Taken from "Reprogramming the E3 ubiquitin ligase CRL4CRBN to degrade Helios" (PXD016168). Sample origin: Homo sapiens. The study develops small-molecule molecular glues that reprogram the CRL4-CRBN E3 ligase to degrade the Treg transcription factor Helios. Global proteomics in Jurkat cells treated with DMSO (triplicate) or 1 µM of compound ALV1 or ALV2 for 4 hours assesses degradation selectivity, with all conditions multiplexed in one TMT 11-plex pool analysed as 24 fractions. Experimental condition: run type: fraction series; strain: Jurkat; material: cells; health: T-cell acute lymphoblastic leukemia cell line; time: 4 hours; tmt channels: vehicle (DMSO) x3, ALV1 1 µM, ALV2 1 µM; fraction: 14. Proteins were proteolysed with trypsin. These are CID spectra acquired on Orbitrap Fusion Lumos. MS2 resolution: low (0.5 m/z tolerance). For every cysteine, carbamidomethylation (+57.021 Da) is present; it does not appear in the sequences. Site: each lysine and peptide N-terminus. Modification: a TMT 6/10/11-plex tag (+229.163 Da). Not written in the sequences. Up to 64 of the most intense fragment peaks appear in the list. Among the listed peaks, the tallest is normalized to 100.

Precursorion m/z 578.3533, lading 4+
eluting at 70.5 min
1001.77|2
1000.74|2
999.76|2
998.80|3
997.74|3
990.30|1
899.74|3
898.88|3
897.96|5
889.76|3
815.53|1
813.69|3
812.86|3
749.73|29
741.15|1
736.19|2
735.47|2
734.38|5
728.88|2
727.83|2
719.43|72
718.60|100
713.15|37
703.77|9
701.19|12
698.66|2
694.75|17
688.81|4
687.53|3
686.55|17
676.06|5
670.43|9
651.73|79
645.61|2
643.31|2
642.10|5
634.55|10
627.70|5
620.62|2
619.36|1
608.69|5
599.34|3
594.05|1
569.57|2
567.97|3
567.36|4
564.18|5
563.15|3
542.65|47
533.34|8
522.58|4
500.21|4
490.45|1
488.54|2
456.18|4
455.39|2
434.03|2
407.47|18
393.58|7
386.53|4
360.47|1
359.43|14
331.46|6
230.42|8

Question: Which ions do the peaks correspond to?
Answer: 686.55: y7 | 522.58: y8(2+) | 701.19: y11(2+) | 749.73: y12(2+) | 651.73: y14(3+) | 359.43: b1 | 456.18: b2 | 407.47: b3(2+) | 634.55: b7(2+) | 542.65: b8(3+) | 670.43: b13(3+) | 713.15: b14(3+) | 360.47: b1+i | 687.53: y7+i

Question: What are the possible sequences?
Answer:
1. EPKPPFLKPTGAGQR, 99%

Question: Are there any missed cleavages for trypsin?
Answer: None were missed.

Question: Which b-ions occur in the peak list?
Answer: b1, b2, b3, b7, b8, b13 and b14.